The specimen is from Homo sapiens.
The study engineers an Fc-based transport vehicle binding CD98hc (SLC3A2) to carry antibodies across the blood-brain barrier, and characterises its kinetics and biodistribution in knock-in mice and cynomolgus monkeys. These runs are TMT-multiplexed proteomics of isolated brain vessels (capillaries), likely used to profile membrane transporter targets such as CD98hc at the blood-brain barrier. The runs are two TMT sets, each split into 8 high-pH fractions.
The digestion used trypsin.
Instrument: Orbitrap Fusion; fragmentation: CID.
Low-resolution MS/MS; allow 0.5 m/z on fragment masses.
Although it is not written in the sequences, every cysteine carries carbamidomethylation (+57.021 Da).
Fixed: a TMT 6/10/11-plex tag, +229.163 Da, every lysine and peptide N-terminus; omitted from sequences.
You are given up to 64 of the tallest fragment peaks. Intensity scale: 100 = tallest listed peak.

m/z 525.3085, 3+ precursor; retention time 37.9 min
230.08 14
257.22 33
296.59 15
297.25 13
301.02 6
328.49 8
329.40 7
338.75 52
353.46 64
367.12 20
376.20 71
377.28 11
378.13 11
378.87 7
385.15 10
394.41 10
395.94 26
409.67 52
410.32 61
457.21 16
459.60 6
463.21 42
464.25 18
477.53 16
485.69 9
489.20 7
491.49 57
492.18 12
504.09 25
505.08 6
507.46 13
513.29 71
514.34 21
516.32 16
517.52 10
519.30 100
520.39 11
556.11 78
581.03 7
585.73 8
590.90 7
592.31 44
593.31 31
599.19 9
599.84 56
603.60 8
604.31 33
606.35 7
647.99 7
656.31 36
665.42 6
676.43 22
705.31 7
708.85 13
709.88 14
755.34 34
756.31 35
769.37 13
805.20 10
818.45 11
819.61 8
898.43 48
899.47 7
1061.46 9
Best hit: HPQLLYESK selected as M+1
Reliability: about even
Alternative assignments: HPQ(deam)LLYESK (less likely)
A deamidated peptide is hard to tell from a heavier isotope of the unmodified one.
Neutral mass: 1572.904 Da (M+1 peak)
Marked peaks (best match):
296.59  b3²⁺ or y3²⁺
353.46  b4²⁺
367.12  b1
376.20  y1
377.28  y1 isotope
409.67  b5²⁺
463.21  y2
491.49  y6²⁺ or b6²⁺
519.30  parent-H2O³⁺
556.11  b7²⁺
592.31  y3 or b3
599.19  b8²⁺
604.31  y8²⁺
705.31  b4
755.34  y4
818.45  b5